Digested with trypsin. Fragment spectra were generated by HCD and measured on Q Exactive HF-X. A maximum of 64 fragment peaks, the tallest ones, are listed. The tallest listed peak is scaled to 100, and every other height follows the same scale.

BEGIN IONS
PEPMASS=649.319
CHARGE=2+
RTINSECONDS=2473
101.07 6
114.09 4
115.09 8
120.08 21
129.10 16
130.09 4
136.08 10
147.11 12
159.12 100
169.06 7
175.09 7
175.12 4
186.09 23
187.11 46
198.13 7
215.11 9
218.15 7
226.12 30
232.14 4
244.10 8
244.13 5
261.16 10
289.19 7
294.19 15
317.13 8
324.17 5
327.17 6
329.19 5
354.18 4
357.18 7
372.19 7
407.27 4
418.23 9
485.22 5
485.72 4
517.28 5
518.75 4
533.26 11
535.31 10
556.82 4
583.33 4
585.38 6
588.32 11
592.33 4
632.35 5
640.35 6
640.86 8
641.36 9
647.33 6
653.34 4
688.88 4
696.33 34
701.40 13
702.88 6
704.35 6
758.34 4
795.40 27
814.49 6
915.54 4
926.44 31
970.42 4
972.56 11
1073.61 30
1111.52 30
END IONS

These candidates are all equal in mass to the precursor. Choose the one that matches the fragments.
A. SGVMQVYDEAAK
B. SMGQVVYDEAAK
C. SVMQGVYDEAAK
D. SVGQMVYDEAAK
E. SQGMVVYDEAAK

Candidate D. Matched b and y ion counts: 8 for A, 7 for B, 9 for C, 12 for D and 7 for E.

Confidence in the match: 99%
Peak annotations: imm Q = 101.07, y1-H2O = 129.10, y1-NH3 = 130.09, imm Y = 136.08, y1 = 147.11, a2 = 159.12, internal GQ = 186.09, b2 = 187.11, y2 = 218.15, b3-H2O = 226.12, b3 = 244.13, y3 = 289.19, internal GQM = 317.13, b4-H2O = 354.18, b4 = 372.19, y4 = 418.23, b5-H2O = 485.22, y9-H2O++ = 518.75, y5 = 533.26, y6 = 696.33, y7 = 795.40, y8 = 926.44, y10 = 1111.52